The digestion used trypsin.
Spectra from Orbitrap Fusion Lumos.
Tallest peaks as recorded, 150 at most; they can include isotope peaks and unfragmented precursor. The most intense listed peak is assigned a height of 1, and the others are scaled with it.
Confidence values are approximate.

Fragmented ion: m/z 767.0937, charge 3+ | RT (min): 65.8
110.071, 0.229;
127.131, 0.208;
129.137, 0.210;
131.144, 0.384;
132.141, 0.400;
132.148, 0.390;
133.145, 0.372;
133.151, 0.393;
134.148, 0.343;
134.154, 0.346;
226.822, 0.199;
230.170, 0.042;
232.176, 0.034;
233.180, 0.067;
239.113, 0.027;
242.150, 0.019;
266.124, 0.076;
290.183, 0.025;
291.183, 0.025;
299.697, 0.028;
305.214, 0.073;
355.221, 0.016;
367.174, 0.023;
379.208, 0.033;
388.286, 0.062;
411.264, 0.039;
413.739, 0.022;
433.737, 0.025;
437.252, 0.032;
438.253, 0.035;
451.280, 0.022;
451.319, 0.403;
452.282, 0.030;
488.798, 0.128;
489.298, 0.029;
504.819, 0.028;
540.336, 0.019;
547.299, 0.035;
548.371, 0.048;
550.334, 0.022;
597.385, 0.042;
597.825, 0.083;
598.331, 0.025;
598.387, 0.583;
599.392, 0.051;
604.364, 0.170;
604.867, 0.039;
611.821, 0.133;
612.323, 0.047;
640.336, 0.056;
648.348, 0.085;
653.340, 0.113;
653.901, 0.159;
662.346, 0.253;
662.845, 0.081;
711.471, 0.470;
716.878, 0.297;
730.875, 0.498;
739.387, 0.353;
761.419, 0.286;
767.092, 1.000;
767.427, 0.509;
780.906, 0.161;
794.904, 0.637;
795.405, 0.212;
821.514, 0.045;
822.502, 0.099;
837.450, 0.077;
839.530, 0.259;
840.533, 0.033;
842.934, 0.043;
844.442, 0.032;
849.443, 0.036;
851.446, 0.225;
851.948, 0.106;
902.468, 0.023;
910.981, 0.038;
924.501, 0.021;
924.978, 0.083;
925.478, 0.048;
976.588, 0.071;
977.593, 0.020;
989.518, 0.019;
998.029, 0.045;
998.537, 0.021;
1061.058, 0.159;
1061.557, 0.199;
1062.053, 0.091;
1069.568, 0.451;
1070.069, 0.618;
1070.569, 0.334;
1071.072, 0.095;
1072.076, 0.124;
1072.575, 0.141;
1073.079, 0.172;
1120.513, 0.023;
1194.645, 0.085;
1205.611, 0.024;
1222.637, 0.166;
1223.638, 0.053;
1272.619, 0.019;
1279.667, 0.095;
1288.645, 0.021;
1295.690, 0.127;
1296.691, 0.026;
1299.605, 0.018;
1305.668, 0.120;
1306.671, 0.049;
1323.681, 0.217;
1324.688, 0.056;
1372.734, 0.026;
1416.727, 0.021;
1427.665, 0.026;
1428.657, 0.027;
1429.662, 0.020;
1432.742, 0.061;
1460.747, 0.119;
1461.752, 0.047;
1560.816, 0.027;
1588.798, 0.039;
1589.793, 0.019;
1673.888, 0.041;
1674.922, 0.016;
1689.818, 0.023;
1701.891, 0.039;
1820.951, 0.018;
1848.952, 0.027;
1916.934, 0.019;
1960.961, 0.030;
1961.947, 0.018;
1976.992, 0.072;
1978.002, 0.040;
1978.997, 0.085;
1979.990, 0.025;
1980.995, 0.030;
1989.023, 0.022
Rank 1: [+304.2071]-FREELNETHQLFK[+304.2071]
Assignment confidence: 0.99
Modifications: a TMTpro tag on the N-terminus and a TMTpro tag on K13
Molecular formula: C92[13C]14H165N23[15N]4O29
Mass error: -1.1 ppm
Explained intensity: 68%
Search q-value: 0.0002
Measured neutral mass: 2298.259 Da
Stretches of unproven order: R2-E4, L5-N6
Ions assigned: y1 = 451.32; y2 = 598.39; y2^2 = 299.70; y3 = 711.47; y4 = 839.53; y5 = 976.59; y5^2 = 488.80; y12^2 = 924.50; b1 = 452.28; b4^2 = 433.74; b6^2 = 547.30; b7 = 1222.64; b7^2 = 611.82; b8 = 1323.68; b8^2 = 662.35; b9 = 1460.75; b9^2 = 730.88; b10 = 1588.80; b10^2 = 794.90; b11 = 1701.89; b11^2 = 851.45; b12 = 1848.95; b12^2 = 924.98; y2-NH3^2 = 291.18; y4-H2O = 821.51; y4-NH3 = 822.50; y11-H2O = 1673.89; y11-H2O^2 = 837.45; b4-NH3 = 849.44; b7-NH3 = 1205.61; b8-H2O = 1305.67; b8-H2O^2 = 653.34; b11-NH3^2 = 842.93; a7 = 1194.65; a8 = 1295.69; a9 = 1432.74; a10 = 1560.82; a12 = 1820.95; p-NH3^3 = 761.42; p^3 = 767.09; int. TH = 239.11; int. QL = 242.15; int. HQ = 266.12; int. THQ = 367.17; int. HQL = 379.21; immonium H = 110.07; tag ion = 305.21; tag reporter = 127.13; tag reporter = 129.14; tag reporter = 131.14; tag reporter = 132.14; tag reporter = 132.15; tag reporter = 133.15; tag reporter = 133.15; tag reporter = 134.15; tag reporter = 134.15; y5^2 iso1 = 489.30; y2 iso1 = 599.39; b7^2 iso1 = 612.32; b8^2 iso1 = 662.85; p^3 iso1 = 767.43; b10^2 iso1 = 795.41; y4 iso1 = 840.53; b11^2 iso1 = 851.95; b12^2 iso1 = 925.48; y5 iso1 = 977.59; b7 iso1 = 1223.64; a8 iso1 = 1296.69; b8-H2O iso1 = 1306.67; b8 iso1 = 1324.69; b9 iso1 = 1461.75; b10 iso1 = 1589.79